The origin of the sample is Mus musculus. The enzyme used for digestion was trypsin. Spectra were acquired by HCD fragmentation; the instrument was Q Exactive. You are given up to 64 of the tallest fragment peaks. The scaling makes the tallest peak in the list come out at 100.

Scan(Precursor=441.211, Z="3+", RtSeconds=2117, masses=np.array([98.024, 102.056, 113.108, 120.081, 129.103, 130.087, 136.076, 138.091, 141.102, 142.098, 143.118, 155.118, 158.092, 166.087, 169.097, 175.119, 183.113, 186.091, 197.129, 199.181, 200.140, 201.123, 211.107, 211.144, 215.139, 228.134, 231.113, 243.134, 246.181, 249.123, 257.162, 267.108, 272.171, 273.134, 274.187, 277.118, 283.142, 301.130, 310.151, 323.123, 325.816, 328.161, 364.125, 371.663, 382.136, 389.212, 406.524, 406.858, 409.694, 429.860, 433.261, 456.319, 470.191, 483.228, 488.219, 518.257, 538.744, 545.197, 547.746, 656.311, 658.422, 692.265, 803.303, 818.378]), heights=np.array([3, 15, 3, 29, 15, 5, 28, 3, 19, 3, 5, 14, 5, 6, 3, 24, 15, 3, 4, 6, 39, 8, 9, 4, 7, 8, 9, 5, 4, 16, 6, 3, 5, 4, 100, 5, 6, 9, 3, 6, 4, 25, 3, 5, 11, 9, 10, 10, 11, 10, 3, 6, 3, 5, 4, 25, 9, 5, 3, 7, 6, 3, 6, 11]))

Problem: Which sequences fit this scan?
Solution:
* NLEFYHEDVR (confidence 99%)

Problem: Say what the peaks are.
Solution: 274.187 y2 | 200.140 a2 | 120.081 immonium F | 136.076 immonium Y | 518.257 y4 | 328.161 y5^2 | 175.119 y1 | 249.123 EF-CO internal | 102.056 immonium E | 382.136 HED internal | 409.694 y6^2 | 818.378 y6 | 211.107 b2-NH3 | 538.744 y8-H2O^2 | 301.130 YH internal | 389.212 y3 | 228.134 b2 | 215.139 LE-CO internal | 257.162 y2-NH3 | 545.197 YHED internal | 483.228 y7^2 | 158.092 y1-NH3 | 277.118 EF internal | 243.134 LE internal | 273.134 YH-CO internal | 267.108 HE internal | 547.746 y8^2 | 364.125 HED-H2O internal

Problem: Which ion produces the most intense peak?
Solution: m/z 274.187: y2, the last 2 residues (VR), charge 1+.

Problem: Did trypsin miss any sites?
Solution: Zero.